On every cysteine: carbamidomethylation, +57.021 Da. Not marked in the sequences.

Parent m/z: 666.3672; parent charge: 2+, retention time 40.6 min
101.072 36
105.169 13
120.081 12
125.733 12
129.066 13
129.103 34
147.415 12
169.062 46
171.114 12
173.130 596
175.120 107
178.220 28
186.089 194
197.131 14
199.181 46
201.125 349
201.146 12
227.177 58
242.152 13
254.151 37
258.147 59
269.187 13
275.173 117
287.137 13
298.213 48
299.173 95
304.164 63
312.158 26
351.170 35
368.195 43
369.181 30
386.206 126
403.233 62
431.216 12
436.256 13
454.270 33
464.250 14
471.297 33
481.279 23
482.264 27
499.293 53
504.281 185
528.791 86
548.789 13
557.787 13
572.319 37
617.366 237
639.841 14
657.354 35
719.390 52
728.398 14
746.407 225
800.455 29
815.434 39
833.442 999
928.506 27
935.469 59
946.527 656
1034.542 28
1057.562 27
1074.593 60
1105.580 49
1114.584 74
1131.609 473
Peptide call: SLGQLSELTVER
Est. probability: 0.99
PTMs: none
Chemical formula: C56H98N16O21
Calculated monoisotopic mass: 1330.7092 Da
Observed mass: 1330.720 Da
Termini: one end was not made by the enzyme
Residues whose order the peaks leave open: S1-L2
Peak assignments:
101.072 → imm(Q)
171.114 → LG internal
173.130 → a2
175.120 → y1
186.089 → GQ internal
201.125 → b2
242.152 → QL internal
258.147 → b3
287.137 → y2-NH3
299.173 → LGQ internal
304.164 → y2
368.195 → b4-H2O
369.181 → b4-NH3
386.206 → b4
403.233 → y3
431.216 → SELT internal
471.297 → a5
481.279 → b5-H2O
482.264 → b5-NH3
499.293 → b5
504.281 → y4
528.791 → y9-H2O++
617.366 → y5
728.398 → y6-H2O
746.407 → y6
815.434 → y7-H2O
833.442 → y7
946.527 → y8
1057.562 → y9-NH3
1074.593 → y9
1114.584 → y10-NH3
1131.609 → y10

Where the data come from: Conditions of this sample: run type: standard; material: synthetic tryptic peptide pool. The fragmentation method was HCD, and the measurements were made on Orbitrap Fusion ETD. Material: synthetic peptides.